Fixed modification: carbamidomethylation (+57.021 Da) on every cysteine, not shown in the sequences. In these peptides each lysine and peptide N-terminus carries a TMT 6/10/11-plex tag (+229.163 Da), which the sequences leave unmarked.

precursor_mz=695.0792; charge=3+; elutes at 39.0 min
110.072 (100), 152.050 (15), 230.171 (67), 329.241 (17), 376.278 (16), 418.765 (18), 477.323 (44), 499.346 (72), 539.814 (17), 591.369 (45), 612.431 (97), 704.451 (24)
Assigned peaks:
376.278  y1
477.323  y2
591.369  y3
704.451  y4
329.241  b1
499.346  b3
612.431  b4
418.765  b6 2+
539.814  b8 2+
110.072  H immonium
230.171  tag ion
Proposed peptide: VGLLHSQNTSLINTK (confidence 0.50); VGLLHSQNTSLLNTK (confidence 0.50)

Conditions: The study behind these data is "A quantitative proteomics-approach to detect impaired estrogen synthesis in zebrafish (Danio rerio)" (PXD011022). The sample was sourced from Danio rerio. Recorded for this sample: material: testis; time: 21 days exposure. The protein sample was treated with trypsin for digestion. Mass spectrometer used: Q Exactive.